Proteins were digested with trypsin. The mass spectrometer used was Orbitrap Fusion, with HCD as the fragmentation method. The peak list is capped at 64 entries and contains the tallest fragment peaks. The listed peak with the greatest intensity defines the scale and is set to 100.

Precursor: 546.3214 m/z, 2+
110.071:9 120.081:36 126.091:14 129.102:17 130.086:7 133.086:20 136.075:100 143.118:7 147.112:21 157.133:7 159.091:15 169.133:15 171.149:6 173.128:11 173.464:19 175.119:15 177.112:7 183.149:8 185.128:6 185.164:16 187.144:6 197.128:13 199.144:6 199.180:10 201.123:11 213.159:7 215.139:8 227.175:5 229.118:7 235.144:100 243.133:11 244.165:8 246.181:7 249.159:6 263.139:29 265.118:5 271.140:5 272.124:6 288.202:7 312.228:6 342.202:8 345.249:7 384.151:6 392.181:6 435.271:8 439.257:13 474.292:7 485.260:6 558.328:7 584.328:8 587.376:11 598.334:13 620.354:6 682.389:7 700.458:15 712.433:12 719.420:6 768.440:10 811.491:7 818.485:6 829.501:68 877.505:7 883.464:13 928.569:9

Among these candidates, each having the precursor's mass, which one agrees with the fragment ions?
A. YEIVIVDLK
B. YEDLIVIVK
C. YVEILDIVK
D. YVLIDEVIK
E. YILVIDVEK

Choice C, YVEILDIVK. Totals of matched b and y ions: 4 for A, 3 for B, 9 for C, 4 for D and 2 for E.

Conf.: 0.99
Fragment ions:
129.102	y1-H2O
130.086	y1-NH3
136.075	Y immonium
147.112	y1
185.164	IV-CO internal
199.180	IL-CO internal
201.123	VE-CO internal
213.159	IV internal
215.139	EI-CO internal
227.175	IL internal
229.118	VE internal
235.144	a2
243.133	EI internal
246.181	y2
263.139	b2
342.202	VEI internal
392.181	b3
474.292	y4
587.376	y5
700.458	y6
811.491	y7-H2O
829.501	y7
928.569	y8